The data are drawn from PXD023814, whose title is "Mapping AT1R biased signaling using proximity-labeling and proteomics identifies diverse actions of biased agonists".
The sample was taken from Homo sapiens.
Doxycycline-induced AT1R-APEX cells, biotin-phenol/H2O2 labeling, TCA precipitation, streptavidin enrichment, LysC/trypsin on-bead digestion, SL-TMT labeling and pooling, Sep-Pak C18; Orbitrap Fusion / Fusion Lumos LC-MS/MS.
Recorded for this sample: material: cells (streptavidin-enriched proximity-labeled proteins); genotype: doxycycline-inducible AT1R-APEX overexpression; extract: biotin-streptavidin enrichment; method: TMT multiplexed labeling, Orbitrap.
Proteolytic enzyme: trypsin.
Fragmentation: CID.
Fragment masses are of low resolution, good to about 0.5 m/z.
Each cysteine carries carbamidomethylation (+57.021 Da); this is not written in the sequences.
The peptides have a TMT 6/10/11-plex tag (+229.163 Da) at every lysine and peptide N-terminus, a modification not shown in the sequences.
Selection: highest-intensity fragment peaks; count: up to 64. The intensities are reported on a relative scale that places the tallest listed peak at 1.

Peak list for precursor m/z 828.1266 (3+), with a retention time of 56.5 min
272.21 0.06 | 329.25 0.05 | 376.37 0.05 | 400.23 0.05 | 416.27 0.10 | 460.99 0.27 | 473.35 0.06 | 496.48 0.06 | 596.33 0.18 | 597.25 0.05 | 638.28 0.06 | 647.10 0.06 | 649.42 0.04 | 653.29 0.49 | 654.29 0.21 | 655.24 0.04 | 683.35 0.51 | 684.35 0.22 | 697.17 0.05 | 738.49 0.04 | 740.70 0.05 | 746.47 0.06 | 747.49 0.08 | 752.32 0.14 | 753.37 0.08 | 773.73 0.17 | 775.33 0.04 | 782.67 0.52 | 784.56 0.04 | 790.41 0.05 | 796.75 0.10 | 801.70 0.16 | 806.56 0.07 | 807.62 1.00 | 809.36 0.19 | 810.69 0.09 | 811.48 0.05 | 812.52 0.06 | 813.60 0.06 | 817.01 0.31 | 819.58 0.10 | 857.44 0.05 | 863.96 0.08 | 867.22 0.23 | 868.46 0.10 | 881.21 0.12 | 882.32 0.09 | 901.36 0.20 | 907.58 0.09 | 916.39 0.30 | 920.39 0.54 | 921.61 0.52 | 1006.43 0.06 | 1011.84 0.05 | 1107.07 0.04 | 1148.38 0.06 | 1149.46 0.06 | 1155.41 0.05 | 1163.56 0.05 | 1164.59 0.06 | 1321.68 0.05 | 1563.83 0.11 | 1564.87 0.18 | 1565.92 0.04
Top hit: VSPGLPSPNLENGAPAVGPVQPR
P(correct): 0.99
Mods: only the fixed ones; Chemical formula: C107[13C]4H181N30[15N]O33; Matched intensity: 35%; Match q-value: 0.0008; Taxon: Homo sapiens; Observed mass: 2481.358 Da; Order taken from the database: P3-L5, P6-S7, P8-G13, P15-A16, P19-V20, P22-R23
Matched peaks: 272.21 y2, 329.25 b1, 400.23 y3, 416.27 b2, 460.99 y9^2, 596.33 y5, 597.25 y5 iso1, 653.29 y6, 654.29 y6 iso1, 683.35 b5, 684.35 b5 iso1, 746.47 b13^2, 752.32 y7, 753.37 y7 iso1, 867.22 b7, 920.39 y9